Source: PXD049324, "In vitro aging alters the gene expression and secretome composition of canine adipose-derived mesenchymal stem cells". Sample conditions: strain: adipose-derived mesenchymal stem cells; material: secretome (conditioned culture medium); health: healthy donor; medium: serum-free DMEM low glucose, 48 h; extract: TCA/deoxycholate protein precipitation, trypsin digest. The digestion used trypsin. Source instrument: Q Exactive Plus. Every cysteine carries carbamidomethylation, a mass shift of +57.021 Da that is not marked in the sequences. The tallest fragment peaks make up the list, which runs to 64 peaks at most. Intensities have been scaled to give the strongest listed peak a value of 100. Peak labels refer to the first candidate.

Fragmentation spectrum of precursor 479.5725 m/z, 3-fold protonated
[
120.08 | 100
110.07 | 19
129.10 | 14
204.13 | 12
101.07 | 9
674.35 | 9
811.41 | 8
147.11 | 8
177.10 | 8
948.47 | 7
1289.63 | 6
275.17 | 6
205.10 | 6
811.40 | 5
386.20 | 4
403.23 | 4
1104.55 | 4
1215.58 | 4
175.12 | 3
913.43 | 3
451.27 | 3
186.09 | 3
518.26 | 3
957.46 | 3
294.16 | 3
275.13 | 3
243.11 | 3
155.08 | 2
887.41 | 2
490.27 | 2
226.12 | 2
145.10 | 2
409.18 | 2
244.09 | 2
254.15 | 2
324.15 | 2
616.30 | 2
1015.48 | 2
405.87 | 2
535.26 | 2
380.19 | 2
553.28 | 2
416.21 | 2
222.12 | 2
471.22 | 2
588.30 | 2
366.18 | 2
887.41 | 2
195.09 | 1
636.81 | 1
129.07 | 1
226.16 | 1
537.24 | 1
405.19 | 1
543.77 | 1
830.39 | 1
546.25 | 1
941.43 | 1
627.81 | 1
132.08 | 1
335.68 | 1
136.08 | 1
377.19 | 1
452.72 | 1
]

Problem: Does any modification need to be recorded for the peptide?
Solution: No, there is none to report.

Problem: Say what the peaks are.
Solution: {"imm F": 120.08, "imm H": 110.07, "y(1)-H2O": 129.10, "y(2)": 204.13, "imm Q": 101.07, "y(7)": 674.35, "y(1)": 147.11, "a(2)": 177.10, "y(9)": 948.47, "y(13)": 1289.63, "y(3)": 275.17, "b(2)": 205.10, "y(8)": 811.40, "y(4)-NH3": 386.20, "y(4)": 403.23, "y(11)": 1104.55, "int GQ": 186.09, "y(5)": 518.26, "int GVH": 294.16, "int HH": 275.13, "int GQG": 243.11, "int HGVD": 409.18, "int DQ": 244.09, "int HG": 195.09, "int AG": 129.07}

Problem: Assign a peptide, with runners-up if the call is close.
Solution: FGQGVHHGVDQAGK
Match probability: 0.99
Alternative assignments: n/a